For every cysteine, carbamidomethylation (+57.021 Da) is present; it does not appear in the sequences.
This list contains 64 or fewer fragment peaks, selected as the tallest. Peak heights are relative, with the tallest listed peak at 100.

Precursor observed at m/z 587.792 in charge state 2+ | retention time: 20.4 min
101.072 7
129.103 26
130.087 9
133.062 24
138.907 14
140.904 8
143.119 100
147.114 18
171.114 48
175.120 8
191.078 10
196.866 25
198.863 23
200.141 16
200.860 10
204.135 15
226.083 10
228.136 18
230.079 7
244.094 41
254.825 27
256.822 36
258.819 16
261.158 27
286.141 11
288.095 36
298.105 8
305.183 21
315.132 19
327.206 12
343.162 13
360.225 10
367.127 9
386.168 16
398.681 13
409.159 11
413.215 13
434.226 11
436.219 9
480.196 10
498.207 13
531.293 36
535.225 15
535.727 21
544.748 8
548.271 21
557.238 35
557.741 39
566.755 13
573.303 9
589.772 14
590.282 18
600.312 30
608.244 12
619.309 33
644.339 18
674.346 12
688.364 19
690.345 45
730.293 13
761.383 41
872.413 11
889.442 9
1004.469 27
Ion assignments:
mz,ion
147.114,y1 +K
204.135,y2 +G
305.183,y3 +T
434.226,y4 +E
548.271,y5 +N
619.309,y6 +A
690.345,y7 +A
761.383,y8 +A
889.442,y9 +Q
1004.469,y10 +D
171.114,b2 +AV
286.141,b3 +D
129.103,y1-H2O
130.087,y1-NH3
872.413,y9-NH3
436.219,y9-H2O++
143.119,a2
315.132,int DQA
343.162,int VDQ
386.168,int DQAA
101.072,Imm-Q
Ranked matches:
1. AVDQAAANETGK (confidence 99%)
Mods: none | Calculated monoisotopic mass: 1173.5626 Da | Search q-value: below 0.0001 | From protein: CCT-beta (CCT2, Q59YC4) | Observed mass: 1173.569 Da

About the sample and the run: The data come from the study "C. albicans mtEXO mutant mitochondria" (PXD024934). Organism of origin: Candida albicans. The proteins were cleaved with trypsin. Acquisition: HCD on LTQ Orbitrap Elite.